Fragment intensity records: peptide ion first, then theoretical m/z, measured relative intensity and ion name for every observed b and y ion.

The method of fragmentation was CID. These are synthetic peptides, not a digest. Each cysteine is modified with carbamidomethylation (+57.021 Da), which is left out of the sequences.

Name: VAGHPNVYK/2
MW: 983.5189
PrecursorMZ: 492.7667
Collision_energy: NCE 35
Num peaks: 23
147.11 5 y1
171.11 4 b2
183.10 1 b4++
228.13 3 b3
262.15 2 y4++
288.65 1 b6++
310.18 15 y2
338.18 3 b7++
365.19 42 b4
379.20 17 y6++
407.71 66 y7++
409.24 4 y3
419.71 7 b8++
443.23 55 y8++
462.25 12 b5
523.29 4 y4
576.29 6 b6
620.34 100 y5
675.36 24 b7
757.40 6 y6
814.42 22 y7
838.42 26 b8
885.46 4 y8

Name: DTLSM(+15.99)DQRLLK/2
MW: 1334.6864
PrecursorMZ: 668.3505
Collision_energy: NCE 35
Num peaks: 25
217.08 3 b2
260.20 7 y2
329.22 1 y5++
330.17 4 b3
373.28 6 y3
417.20 8 b4
460.26 3 y7++
482.21 17 b8++
503.77 23 y8++
529.38 17 y4
538.76 10 b9++
560.31 26 y9++
564.23 4 b5
595.30 5 b10++
610.84 100 y10++
657.44 37 y5
679.26 6 b6
772.47 16 y6
807.32 2 b7
919.50 10 y7
963.42 12 b8
1006.53 18 y8
1076.50 22 b9
1119.62 3 y9
1189.59 42 b10

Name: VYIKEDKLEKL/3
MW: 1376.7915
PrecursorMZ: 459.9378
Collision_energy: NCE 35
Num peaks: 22
251.67 2 y4++
260.20 3 y2
263.14 18 b2
315.71 8 y5++
373.23 37 y6++
374.70 2 b6++
376.22 2 b3
389.24 4 y3
437.75 1 y7++
438.74 3 b7++
495.29 2 b8++
502.32 34 y4
504.32 2 b4
558.34 100 y9++
623.86 11 b10++
630.42 2 y5
633.36 55 b5
639.87 40 y10++
745.45 2 y6
748.39 4 b6
874.49 4 y7
876.48 1 b7

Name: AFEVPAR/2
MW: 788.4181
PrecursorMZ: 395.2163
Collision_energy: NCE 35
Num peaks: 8
219.11 50 b2
286.16 3 y5++
343.21 34 y3
348.16 22 b3
359.70 6 y6++
442.28 34 y4
447.22 22 b4
571.32 100 y5

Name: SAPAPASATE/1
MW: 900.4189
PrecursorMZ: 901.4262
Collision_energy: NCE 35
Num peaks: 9
327.17 2 b4
424.22 1 b5
495.26 3 b6
575.27 61 y6
582.29 3 b7
646.30 1 y7
653.33 13 b8
743.36 100 y8
754.37 14 b9

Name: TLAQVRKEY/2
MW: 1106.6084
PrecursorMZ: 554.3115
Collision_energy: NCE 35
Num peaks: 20
182.08 3 y1
215.14 17 b2
286.18 5 b3
311.12 1 y2
347.70 1 y5++
399.25 3 b7++
411.73 7 y6++
414.23 5 b4
439.22 9 y3
447.25 100 y7++
463.77 94 b8++
503.79 19 y8++
513.30 5 b5
595.32 15 y4
669.40 8 b6
694.39 21 y5
797.50 20 b7
822.45 18 y6
893.48 56 y7
926.54 2 b8

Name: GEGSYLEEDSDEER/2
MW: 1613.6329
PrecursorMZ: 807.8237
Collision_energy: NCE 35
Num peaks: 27
244.09 1 b3
304.16 7 y2
331.12 3 b4
433.20 8 y3
494.19 6 b5
504.69 1 y8++
548.23 10 y4
561.23 4 y9++
607.27 12 b6
635.26 26 y5
642.76 5 y10++
686.28 2 y11++
714.79 19 y12++
736.31 12 b7
750.29 38 y6
865.36 9 b8
879.33 66 y7
980.38 11 b9
1008.38 100 y8
1067.42 5 b10
1121.46 60 y9
1182.44 7 b11
1284.52 18 y10
1311.49 5 b12
1371.55 2 y11
1428.58 3 y12
1440.53 4 b13

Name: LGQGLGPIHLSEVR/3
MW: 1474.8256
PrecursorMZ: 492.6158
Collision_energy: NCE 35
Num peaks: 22
171.11 6 b2
175.12 1 y1
245.63 2 y4++
274.19 7 y2
299.17 14 b3
356.19 5 b4
370.71 10 y6++
403.23 2 y3
427.25 2 y7++
437.25 2 b9++
469.28 21 b5
475.77 30 y8++
504.29 84 y9++
526.30 2 b6
537.31 1 b11++
560.83 35 y10++
589.34 100 y11++
601.83 2 b12++
603.35 8 y5
653.37 23 y12++
681.88 69 y13++
740.40 3 y6

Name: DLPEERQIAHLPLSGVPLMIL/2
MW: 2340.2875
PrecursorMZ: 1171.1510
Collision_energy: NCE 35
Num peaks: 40
455.21 8 b4
586.36 30 y5
595.30 3 b10++
651.84 5 b11++
680.90 1 y13++
685.43 2 y6
700.37 2 b12++
740.36 2 b6
742.45 1 y7
756.91 4 b13++
800.43 2 b14++
828.94 6 b15++
829.49 8 y8
868.42 3 b7
878.47 41 b16++
879.53 10 y16++
927.00 11 b17++
944.05 6 y17++
981.50 14 b8
983.54 23 b18++
1008.57 2 y18++
1039.62 56 y10
1049.06 55 b19++
1052.54 19 b9
1057.10 12 y19++
1105.60 66 b20++
1113.64 56 y20++
1152.71 10 y11
1189.60 24 b10
1289.77 11 y12
1302.68 100 b11
1360.80 10 y13
1399.73 2 b12
1473.89 2 y14
1512.82 9 b13
1599.85 2 b14
1601.94 1 y15
1656.87 3 b15
1755.94 33 b16
1758.05 11 y16

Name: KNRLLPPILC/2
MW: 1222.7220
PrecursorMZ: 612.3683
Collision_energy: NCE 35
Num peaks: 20
179.05 2 y1
243.15 2 b2
292.13 14 y2
361.74 1 b6++
399.25 1 b3
410.26 3 b7++
466.81 24 b8++
491.30 1 y8++
502.27 5 y4
512.33 7 b4
523.35 100 b9++
548.32 6 y9++
599.32 79 y5
625.41 72 b5
712.41 3 y6
722.47 5 b6
819.52 1 b7
932.60 28 b8
1045.69 17 b9
1095.63 3 y9

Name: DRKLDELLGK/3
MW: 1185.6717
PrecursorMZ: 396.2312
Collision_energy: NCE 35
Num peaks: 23
147.11 18 y1
200.62 2 b3++
204.13 31 y2
215.65 2 y4++
257.16 25 b4++
272.14 11 b2
314.67 100 b5++
317.22 48 y3
379.20 17 b6++
400.23 15 b3
430.30 42 y4
435.74 20 b7++
458.28 8 y8++
492.28 22 b8++
513.31 17 b4
520.79 28 b9++
536.33 8 y9++
559.34 58 y5
628.34 12 b5
674.37 22 y6
757.38 6 b6
787.46 2 y7
870.47 8 b7